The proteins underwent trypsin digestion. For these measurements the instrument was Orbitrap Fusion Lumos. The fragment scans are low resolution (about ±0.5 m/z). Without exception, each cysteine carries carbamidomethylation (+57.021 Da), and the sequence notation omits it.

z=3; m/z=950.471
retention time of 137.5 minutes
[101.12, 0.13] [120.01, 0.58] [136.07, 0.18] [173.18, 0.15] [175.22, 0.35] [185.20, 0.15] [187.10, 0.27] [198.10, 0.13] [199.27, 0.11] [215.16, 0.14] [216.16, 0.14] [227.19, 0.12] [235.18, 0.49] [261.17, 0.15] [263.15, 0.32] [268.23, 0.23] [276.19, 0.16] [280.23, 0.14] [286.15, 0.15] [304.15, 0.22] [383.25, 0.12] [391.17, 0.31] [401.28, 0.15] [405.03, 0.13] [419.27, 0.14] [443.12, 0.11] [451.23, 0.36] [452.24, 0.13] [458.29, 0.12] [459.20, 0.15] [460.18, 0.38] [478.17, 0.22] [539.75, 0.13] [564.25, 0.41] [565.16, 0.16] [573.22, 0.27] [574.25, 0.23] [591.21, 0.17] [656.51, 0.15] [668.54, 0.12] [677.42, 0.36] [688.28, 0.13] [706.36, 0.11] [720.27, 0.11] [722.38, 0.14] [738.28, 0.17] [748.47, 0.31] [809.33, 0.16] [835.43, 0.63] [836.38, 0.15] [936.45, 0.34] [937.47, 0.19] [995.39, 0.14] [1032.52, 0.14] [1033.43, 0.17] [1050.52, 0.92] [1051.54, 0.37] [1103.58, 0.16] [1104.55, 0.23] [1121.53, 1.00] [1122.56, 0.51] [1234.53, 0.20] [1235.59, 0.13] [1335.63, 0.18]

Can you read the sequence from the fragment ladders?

The neutral mass of the precursor (m/z 950.471, 3+) is 2848.391 Da.

y series, reading in from the C-terminus, initial value water plus a proton (19.018):
y1 175.22: +156.20 = R
y2 304.15: +128.93 = E
y3 451.23: +147.08 = F
y4 564.25: +113.02 = L/I
y5 677.42: +113.17 = L/I
y6 748.47: +71.05 = A
y7 835.43: +86.96 = S
y8 936.45: +101.02 = T
y9 1050.52: +114.07 = N
y10 1121.53: +71.01 = A
y11 1234.53: +113.00 = L/I
y12 1335.63: +101.10 = T
Last y ion to MH+: 1513.77 = an unresolved gap

b ladder (N-terminus first), start = proton (1.007):
b2 263.15: +262.14 = tentatively D + F, or D + M(+15.99), or M + M, or V + Y, order unknown
b3 391.17: +128.02 = K/Q
b4 478.17: +87.00 = S
b5 591.21: +113.04 = L/I
b6 738.28: +147.07 = tentatively F, or M(+15.99)
b7 809.33: +71.05 = A
b? 995.39: +186.06 = tentatively W, or A + D, or E + G, or S + V, order unknown

Given the precursor mass, the b ion at 995.39 and the y ion at 1335.63 break bonds that are 519.39 apart: an unresolved gap

From these steps alone: [262.14 Da](K/Q)SL[147.07 Da]A[186.06 Da][519.39 Da]TLANTSALLFER. L is written for L/I.

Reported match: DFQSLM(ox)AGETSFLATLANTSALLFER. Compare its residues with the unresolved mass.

Gap 262.14 -> DF (262.095)
Gap 147.07 -> M(ox) (147.035)
Gap 186.06 -> GE (186.064)
Gap 519.39 -> TSFLA (519.269)
Peptide mass: 2848.395 Da (calculated).

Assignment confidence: near certain, 99%
Ion assignments: [(120.01, "Imm-F"), (175.22, "y(1)"), (235.18, "a(2)"), (263.15, "b(2)"), (286.15, "y(2)-H2O"), (304.15, "y(2)"), (391.17, "b(3)"), (451.23, "y(3)"), (452.24, "y(3) iso1"), (460.18, "b(4)-H2O"), (478.17, "b(4)"), (564.25, "y(4)"), (565.16, "y(4) iso1"), (573.22, "b(5)-H2O"), (591.21, "b(5)"), (668.54, "y(12)²⁺"), (677.42, "y(5)"), (720.27, "b(6)-H2O"), (722.38, "b(13)²⁺"), (738.28, "b(6)"), (748.47, "y(6)"), (809.33, "b(7)"), (835.43, "y(7)"), (836.38, "y(7) iso1"), (936.45, "y(8)"), (937.47, "y(8) iso1"), (995.39, "b(9)"), (1032.52, "y(9)-H2O"), (1050.52, "y(9)"), (1103.58, "y(10)-H2O"), (1104.55, "y(10)-NH3"), (1121.53, "y(10)"), (1122.56, "y(10) iso1"), (1234.53, "y(11)"), (1235.59, "y(11) iso1"), (1335.63, "y(12)")]